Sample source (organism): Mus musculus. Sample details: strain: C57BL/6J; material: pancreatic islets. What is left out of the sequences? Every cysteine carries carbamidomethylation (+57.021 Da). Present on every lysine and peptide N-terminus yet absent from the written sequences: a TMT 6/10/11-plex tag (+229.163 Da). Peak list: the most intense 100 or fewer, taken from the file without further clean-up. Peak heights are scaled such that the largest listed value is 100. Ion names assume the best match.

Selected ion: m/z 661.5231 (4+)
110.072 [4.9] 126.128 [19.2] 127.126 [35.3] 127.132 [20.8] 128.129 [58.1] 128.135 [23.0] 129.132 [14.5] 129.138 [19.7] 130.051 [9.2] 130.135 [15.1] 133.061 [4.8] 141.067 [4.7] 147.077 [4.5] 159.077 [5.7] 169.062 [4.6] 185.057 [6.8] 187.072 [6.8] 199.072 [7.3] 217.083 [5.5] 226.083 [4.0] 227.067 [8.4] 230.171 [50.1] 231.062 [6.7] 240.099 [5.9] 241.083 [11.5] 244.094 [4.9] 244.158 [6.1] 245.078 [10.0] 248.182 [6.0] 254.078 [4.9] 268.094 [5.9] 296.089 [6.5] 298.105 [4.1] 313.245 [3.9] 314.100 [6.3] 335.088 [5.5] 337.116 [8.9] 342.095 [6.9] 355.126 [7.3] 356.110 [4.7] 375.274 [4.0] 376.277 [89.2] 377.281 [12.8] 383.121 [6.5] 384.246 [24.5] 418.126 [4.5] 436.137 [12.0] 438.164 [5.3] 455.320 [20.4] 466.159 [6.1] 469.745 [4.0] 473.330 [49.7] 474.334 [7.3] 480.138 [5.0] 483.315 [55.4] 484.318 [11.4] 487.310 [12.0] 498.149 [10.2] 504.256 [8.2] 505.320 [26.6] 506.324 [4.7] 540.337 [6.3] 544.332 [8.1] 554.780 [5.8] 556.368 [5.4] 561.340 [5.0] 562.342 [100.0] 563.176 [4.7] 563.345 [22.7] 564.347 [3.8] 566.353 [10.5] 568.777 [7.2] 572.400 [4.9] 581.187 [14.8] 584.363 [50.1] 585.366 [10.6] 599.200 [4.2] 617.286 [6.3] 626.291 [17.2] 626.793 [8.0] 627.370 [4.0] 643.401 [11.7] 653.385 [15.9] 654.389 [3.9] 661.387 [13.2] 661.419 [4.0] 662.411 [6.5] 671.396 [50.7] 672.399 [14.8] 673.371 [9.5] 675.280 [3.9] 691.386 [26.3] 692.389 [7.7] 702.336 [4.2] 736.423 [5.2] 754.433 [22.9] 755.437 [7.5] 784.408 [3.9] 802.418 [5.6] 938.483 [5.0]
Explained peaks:
126.128: reporter ion
127.126: reporter ion
127.132: reporter ion
128.129: reporter ion
128.135: reporter ion
129.132: reporter ion
129.138: reporter ion
130.135: reporter ion
159.077: internal-EG-CO
169.062: internal-EG-H2O
187.072: internal-EG
217.083: internal-ED-CO
227.067: internal-ED-H2O
230.171: intact tag
231.062: internal-DD
244.094: internal-DQ
244.158: y2-H2O 2+
245.078: internal-ED
376.277: y1
377.281: y1 13C
384.246: b2
455.320: a3
483.315: b3
484.318: b3 13C
487.310: y2-H2O
505.320: y2
506.324: y2 13C
544.332: y3-H2O
556.368: a4
562.342: y3
563.345: y3 13C
564.347: y3 13C2
566.353: b4-H2O
584.363: b4
585.366: b4 13C
643.401: a5
653.385: b5-H2O
654.389: b5-H2O 13C
671.396: b5
672.399: b5 13C
673.371: y4-H2O
691.386: y4
692.389: y4 13C
754.433: b6-H2O
755.437: b6-H2O 13C
802.418: y5-NH3
Best candidate: PGVTSTS(+79.97)DS(+79.97)EDEDDQEGEK
Posterior probability: 0.90
Other candidates: none found
Modified residues: phosphorylation on S7 and phosphorylation on S9
Elemental formula: C94[13C]8H163N23[15N]2O52P2
Precursor mass error: +2.6 ppm
Intensity explained: 71%
Bond coverage: 8 of 18
Source protein: PC4 and SFRS1-interacting protein (Psip1, Q99JF8)
Taxon: Mus musculus
Order not fixed by the main ion series: P1-G2, T6-Q15